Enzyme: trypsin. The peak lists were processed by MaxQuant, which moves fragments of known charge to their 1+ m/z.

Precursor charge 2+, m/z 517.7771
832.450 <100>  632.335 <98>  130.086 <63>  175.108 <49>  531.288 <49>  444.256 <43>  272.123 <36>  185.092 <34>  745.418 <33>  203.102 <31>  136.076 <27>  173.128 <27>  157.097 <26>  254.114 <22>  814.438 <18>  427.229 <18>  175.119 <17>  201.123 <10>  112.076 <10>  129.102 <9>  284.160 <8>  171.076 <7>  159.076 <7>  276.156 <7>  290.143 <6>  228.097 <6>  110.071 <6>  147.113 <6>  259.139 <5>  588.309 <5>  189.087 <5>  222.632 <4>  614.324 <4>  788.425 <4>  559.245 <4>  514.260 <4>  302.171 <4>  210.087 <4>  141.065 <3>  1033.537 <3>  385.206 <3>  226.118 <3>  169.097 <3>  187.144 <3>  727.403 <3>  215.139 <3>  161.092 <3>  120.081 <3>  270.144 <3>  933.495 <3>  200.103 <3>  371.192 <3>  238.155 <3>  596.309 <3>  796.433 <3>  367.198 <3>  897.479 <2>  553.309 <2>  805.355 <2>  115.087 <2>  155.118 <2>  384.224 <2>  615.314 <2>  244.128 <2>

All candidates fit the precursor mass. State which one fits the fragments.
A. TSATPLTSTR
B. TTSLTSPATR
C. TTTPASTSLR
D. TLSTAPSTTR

B

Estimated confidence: very strong
Assigned peaks: 161.092 TS-CO internal, 169.097 PA internal, 171.076 TS-H2O internal, 173.128 SL-CO internal, 175.108 a2, 175.119 y1, 185.092 b2-H2O, 187.144 LT-CO internal, 189.087 TS internal, 201.123 SL internal, 203.102 b2, 215.139 LT internal, 259.139 y2-NH3, 270.144 PAT internal, 272.123 b3-H2O, 284.160 TSL-H2O internal, 302.171 TSL internal, 385.206 b4-H2O, 427.229 y4-NH3, 444.256 y4, 514.260 y5-NH3, 531.288 y5, 614.324 y6-H2O, 615.314 y6-NH3, 632.335 y6, 727.403 y7-H2O, 745.418 y7, 814.438 y8-H2O, 832.450 y8, 933.495 y9